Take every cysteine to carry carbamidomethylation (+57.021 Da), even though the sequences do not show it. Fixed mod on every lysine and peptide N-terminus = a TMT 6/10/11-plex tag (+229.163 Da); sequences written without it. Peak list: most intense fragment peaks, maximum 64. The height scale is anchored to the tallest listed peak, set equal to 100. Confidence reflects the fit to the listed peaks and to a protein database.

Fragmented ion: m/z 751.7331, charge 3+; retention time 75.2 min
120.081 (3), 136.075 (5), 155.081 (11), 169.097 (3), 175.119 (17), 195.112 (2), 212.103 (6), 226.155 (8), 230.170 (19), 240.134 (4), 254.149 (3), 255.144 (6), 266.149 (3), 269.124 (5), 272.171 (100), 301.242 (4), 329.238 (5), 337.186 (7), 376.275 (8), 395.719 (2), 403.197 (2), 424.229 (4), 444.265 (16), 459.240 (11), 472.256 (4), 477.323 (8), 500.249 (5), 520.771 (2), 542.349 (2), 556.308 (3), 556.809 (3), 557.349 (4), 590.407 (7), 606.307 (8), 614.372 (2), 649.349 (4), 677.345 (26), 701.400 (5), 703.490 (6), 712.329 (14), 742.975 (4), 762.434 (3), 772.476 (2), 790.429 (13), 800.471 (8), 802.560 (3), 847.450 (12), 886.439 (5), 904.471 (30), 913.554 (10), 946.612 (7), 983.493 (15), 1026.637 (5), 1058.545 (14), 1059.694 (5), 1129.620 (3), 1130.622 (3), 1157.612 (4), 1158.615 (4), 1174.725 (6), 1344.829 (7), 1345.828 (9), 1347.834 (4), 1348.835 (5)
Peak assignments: 120.081 -> imm. F, 136.075 -> imm. Y, 155.081 -> int GP, 169.097 -> int PA, 175.119 -> y1, 195.112 -> int PP, 212.103 -> int GGP, 230.170 -> whole tag, 240.134 -> int PAA, 254.149 -> int PGV, 255.144 -> y2-NH3, 266.149 -> int PPA, 269.124 -> int GGPG, 272.171 -> y2, 337.186 -> int PPAA, 403.197 -> int PAAY, 459.240 -> b2, 500.249 -> int PPAAY, 606.307 -> b3, 649.349 -> a4, 677.345 -> b4, 762.434 -> a5, 790.429 -> b5, 847.450 -> b6, 886.439 -> y8, 904.471 -> b7, 983.493 -> y9, 1058.545 -> b9, 1129.620 -> a10, 1130.622 -> a10+i, 1157.612 -> b10, 1158.615 -> b10+i
Peptide: NDFALGGPGVLPPAAYPDPR 99%
Modified residues: only the fixed ones
Molecular formula: C101[13C]4H158N25[15N]O29
Precursor error: -0.8 ppm
Intensity explained: 66%
Taxon: Drosophila melanogaster
Precursor neutral mass: 2252.177 Da
Residues whose order the peaks leave open: N1-D2, P8-G9, P13-D18

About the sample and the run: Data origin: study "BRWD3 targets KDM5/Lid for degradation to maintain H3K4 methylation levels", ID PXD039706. The biological source of the sample is Drosophila melanogaster. The sample: material: embryos; time: 18-24 h after egg laying; extract: anti-HA immunoprecipitation; mixed conditions: BRWD3-HA IP and Oregon-R control IP, 3 replicates each. Digest: trypsin. Fragmentation: HCD; instrument: Orbitrap Fusion.